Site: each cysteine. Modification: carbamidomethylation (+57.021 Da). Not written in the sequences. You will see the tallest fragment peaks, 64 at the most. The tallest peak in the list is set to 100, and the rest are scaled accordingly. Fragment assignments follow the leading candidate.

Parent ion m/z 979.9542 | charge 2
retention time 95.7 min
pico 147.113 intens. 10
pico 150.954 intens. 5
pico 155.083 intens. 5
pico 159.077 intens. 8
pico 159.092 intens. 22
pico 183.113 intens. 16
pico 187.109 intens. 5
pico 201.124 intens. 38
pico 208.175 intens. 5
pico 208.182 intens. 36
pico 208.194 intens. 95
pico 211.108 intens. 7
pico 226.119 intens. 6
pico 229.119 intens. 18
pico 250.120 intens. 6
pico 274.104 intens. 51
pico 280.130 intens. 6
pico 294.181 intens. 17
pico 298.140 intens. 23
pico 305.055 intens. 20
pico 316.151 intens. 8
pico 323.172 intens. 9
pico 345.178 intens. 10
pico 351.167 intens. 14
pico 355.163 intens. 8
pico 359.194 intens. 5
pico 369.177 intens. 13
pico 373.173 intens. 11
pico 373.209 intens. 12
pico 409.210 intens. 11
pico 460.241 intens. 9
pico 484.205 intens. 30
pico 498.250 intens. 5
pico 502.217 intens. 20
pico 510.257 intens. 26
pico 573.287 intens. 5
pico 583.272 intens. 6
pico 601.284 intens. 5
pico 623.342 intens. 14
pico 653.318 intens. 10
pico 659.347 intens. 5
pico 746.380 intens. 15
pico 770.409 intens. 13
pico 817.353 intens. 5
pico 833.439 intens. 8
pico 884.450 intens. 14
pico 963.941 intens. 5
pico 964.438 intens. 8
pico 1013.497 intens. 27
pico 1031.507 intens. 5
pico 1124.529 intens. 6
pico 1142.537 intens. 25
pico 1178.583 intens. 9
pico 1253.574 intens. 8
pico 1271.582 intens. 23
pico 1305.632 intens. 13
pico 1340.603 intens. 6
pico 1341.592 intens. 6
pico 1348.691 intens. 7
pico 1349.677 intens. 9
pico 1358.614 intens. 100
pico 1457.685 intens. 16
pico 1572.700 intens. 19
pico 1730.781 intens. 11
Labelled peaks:
147.113	y1
159.077	internal-SA
187.109	internal-VS
201.124	a2
211.108	b2-H2O
229.119	b2
274.104	internal-SAD
294.181	y2
298.140	b3-H2O
316.151	b3
369.177	b4-H2O
373.173	internal-VSAD
409.210	y3
484.205	b5-H2O
498.250	y8-H2O(2+)
502.217	b5
510.257	y4
573.287	a6
583.272	b6-H2O
601.284	b6
623.342	y5
770.409	y6
817.353	b8
884.450	y7
1013.497	y8
1124.529	y9-H2O
1142.537	y9
1253.574	y10-H2O
1271.582	y10
1340.603	y11-H2O
1341.592	y11-NH3
1358.614	y11
1457.685	y12
1572.700	y13
1730.781	y15
Top hit: EVSADVSEEENFLTDFK [very high, 99%]
Formula: C85H127N19O34
Precursor mass error: +7.4 ppm
Cleavages seen: 15 of 16
Protein match: Receptor-type tyrosine-protein phosphatase zeta (Ptprz1, B9EKR1)
Protein's organism: Mus musculus
Precursor neutral mass: 1957.894 Da
Residues the ladder does not order: E1-V2

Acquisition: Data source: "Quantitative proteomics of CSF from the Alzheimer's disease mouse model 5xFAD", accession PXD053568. In terms of species, the sample is from Mus musculus. The sample: material: cerebrospinal fluid. Digestion was done with trypsin. Data were collected with HCD fragmentation on Q Exactive HF.